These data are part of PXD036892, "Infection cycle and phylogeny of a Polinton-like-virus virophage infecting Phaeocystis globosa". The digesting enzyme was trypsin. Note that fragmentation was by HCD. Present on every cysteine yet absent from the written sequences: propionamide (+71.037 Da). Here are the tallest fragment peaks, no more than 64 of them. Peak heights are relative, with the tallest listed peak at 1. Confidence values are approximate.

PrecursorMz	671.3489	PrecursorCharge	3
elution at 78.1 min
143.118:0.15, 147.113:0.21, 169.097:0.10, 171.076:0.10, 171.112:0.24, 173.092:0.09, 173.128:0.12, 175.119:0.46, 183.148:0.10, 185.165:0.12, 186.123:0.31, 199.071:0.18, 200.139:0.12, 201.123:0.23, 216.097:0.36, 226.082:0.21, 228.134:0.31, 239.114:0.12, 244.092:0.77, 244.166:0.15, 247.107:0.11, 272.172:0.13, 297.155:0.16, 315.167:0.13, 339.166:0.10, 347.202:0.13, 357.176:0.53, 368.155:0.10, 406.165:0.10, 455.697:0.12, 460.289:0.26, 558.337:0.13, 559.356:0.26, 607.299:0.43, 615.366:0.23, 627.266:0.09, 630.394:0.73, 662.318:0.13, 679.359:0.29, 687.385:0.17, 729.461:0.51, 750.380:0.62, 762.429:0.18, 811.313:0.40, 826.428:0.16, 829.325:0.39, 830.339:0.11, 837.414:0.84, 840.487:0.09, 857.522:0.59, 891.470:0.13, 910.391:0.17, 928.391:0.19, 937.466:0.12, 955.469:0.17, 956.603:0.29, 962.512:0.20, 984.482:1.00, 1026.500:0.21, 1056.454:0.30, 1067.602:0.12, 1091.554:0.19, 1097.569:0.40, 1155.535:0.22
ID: THETDTGSVQVQVAVLTAR
Estimated confidence: 0.99
Other candidates: n/a
Modified residues: none | Formula: C84H142N26O31 | Explained intensity: 36% | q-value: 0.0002
Fragment matches: 175.12 = y1, 239.11 = b2, 297.16 = internal SVQ-H2O, 315.17 = internal SVQ, 347.20 = y3, 368.16 = b3, 406.17 = b8-H2O++, 455.70 = b9-H2O++, 460.29 = y4, 559.36 = y5, 630.39 = y6, 729.46 = y7, 811.31 = b8-H2O, 829.33 = b8, 840.49 = y8-NH3, 857.52 = y8, 910.39 = b9-H2O, 928.39 = b9, 956.60 = y9, 1056.45 = b10, 1067.60 = y10-NH3, 1155.54 = b11